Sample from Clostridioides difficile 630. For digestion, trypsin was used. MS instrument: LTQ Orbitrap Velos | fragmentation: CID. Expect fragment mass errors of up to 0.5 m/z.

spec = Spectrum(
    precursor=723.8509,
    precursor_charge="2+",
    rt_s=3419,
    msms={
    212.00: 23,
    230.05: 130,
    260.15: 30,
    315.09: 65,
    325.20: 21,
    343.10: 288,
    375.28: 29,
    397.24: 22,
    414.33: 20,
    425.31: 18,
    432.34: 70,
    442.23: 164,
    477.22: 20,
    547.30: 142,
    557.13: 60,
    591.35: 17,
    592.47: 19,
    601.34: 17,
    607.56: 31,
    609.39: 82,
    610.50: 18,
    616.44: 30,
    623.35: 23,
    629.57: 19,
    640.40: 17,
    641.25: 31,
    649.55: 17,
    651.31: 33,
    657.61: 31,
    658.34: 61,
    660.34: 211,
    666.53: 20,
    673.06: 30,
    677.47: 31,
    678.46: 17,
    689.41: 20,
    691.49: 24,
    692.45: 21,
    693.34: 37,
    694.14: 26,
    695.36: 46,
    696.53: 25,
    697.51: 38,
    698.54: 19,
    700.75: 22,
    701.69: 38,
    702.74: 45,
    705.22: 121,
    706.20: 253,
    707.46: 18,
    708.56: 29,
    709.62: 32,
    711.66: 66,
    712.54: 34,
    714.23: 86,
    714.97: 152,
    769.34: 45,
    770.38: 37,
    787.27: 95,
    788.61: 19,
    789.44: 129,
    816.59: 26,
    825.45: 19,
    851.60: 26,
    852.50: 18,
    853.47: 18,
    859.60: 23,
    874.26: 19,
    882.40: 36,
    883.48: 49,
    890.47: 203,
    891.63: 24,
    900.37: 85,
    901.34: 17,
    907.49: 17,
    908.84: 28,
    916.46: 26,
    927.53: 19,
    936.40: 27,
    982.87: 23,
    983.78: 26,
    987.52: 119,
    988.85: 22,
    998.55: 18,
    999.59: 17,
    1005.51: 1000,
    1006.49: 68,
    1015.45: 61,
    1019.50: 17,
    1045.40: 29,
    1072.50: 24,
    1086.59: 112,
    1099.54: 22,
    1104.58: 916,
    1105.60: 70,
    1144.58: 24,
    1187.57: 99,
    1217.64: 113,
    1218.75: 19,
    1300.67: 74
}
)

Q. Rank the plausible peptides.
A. DNIVDTELDGDIK
Confidence: 0.99

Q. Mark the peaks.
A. 1005.51 is y9, 1104.58 is y10, 343.10 is b3, 660.34 is y6, 890.47 is y8, 442.23 is b4, 714.97 is precursor-18^2, 547.30 is y5, 230.05 is b2, 789.44 is y7, 987.52 is y9-18 or a9, 1217.64 is y11, 1086.59 is y10-18, 1187.57 is b11, 787.27 is b7, 900.37 is b8, 609.39 is y11^2, 1300.67 is b12, 432.34 is y4, 1105.60 is y10 13C, 1006.49 is y9 13C, 315.09 is a3, 1015.45 is b9, 658.34 is b6, 883.48 is b8-17, 769.34 is b7-18, 882.40 is b8-18, 641.25 is b6-17, 260.15 is y2, 375.28 is y3, 891.63 is y8 13C, 1072.50 is b10, 212.00 is b2-18, 325.20 is b3-18, 1218.75 is y11 13C, 901.34 is b8 13C

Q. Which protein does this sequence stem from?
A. Thioredoxin reductase (trxB3, Q185M7), residues 81 to 93.